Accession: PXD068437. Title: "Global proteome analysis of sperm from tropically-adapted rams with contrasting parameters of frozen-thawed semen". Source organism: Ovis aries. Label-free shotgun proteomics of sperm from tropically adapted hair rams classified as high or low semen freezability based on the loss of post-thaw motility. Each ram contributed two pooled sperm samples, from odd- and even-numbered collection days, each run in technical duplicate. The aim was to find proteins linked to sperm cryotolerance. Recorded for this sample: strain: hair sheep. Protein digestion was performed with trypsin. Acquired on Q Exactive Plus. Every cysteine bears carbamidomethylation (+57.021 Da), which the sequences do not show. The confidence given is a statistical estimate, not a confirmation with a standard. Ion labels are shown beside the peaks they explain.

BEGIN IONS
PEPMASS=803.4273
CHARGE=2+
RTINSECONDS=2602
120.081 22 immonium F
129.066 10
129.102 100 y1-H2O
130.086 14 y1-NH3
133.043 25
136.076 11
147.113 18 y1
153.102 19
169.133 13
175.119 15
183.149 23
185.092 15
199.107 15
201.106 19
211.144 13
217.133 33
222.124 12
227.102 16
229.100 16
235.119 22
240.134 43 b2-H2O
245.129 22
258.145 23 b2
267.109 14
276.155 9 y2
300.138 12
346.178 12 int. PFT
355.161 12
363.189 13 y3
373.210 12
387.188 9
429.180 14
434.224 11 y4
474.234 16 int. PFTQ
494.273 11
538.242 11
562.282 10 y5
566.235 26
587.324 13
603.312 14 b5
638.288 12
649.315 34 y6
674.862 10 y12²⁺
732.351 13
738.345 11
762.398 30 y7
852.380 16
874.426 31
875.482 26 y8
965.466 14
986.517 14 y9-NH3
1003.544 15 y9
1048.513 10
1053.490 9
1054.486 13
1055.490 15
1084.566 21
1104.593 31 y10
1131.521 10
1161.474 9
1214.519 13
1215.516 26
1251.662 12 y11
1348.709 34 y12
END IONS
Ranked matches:
* EKPFTQLLSQASEK	firm, 99%
PTMs: none
Elemental formula: C71H116N18O24
Species: Ovis aries
Order not fixed by the main ion series: E1-K2
Probably co-isolated: SAVAGDHVDLTTCPLAAEAQQEK (3+, m/z 804.39): 638.288 (b7); 732.351 (y6); 852.380 (b9); 874.426 (y8); 965.466 (b10); 1084.566 (y10)